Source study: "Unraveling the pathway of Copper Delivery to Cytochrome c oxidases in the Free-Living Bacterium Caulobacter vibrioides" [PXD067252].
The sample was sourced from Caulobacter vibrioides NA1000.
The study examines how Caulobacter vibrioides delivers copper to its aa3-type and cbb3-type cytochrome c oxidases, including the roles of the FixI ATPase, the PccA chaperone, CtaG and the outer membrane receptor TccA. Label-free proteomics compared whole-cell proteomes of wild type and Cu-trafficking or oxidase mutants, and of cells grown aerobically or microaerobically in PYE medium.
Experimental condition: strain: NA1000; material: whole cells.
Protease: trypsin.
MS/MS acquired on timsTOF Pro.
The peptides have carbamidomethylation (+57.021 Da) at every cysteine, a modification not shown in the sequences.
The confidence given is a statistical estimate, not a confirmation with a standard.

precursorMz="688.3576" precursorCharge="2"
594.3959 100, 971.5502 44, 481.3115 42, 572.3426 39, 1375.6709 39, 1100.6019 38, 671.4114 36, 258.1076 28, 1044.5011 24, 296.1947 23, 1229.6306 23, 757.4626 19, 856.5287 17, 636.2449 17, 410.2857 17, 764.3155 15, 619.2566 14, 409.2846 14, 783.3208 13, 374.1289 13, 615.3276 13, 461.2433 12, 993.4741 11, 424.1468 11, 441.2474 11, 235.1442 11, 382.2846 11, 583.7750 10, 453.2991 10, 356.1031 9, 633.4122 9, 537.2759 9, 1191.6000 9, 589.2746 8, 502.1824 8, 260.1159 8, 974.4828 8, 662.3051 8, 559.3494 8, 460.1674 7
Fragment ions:
619.26 y6+
481.31 b5+
594.40 b6+
757.46 b7+
856.53 b8+
971.55 b9+
1100.60 b10+
1229.63 b11+
615.33 b11++
258.11 y3-H2O+
502.18 y5-H2O+
764.32 y7-H2O+
296.19 internal-PVV
572.34 internal-PVVIY
671.41 internal-PVVIYV
First choice: GKPVVIYVDEEGA
Certainty: 0.99
Other candidates: none close
Chemical formula: C62H98N14O21; Monoisotopic mass: 1374.7031 Da; Precursor mass error: -1.8 ppm; Share of listed intensity explained: 60%; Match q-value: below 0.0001; Organism: Caulobacter vibrioides